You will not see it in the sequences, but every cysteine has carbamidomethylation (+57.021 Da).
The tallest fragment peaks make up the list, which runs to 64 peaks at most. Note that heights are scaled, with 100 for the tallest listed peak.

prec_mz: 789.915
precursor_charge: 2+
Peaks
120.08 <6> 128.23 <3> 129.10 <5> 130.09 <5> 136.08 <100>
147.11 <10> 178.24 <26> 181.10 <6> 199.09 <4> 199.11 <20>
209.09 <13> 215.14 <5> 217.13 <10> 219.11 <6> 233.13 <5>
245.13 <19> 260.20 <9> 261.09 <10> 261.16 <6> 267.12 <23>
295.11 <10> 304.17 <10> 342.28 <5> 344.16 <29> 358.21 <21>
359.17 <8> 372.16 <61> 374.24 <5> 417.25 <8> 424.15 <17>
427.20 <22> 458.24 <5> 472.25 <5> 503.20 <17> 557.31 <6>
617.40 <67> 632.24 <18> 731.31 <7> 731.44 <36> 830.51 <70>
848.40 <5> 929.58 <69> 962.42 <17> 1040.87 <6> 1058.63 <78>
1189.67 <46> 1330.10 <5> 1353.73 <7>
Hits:
1) EPYMEVVNPFILK, 99%
Modifications: none; Elemental formula: C75H115N15O20S; Share of listed intensity explained: 84%; Bonds covered: 8 of 12; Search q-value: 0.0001; Order taken from the database: E1-Y3, P9-I11
Assigned peaks:
* 120.08 = immonium F
* 129.10 = y1-H2O
* 130.09 = y1-NH3
* 136.08 = immonium Y
* 147.11 = y1
* 199.11 = a2
* 209.09 = b2-H2O
* 217.13 = int. PF-CO
* 245.13 = int. PF
* 260.20 = y2
* 261.09 = int. ME
* 261.16 = int. FI
* 267.12 = int. YM-CO
* 295.11 = int. YM
* 358.21 = int. PFI
* 359.17 = int. NPF
* 372.16 = b3-H2O
* 374.24 = int. FIL
* 424.15 = int. YME
* 458.24 = int. VNPF
* 472.25 = int. NPFI
* 503.20 = b4-H2O
* 617.40 = y5
* 632.24 = b5-H2O
* 731.31 = b6-H2O
* 731.44 = y6
* 830.51 = y7
* 848.40 = b7
* 929.58 = y8
* 962.42 = b8
* 1058.63 = y9
* 1189.67 = y10

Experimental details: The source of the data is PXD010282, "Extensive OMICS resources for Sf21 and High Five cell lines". Species listed for the study: Spodoptera frugiperda and Trichoplusia ni. Sample conditions: strain: High Five; material: cells; extract: tryptic peptides, high pH reversed-phase prefractionated; method: MaxQuant Andromeda peak list, HCD FTMS. Digested with trypsin. Multiply charged fragments may be listed at their singly charged m/z, since the data were charge-deconvoluted.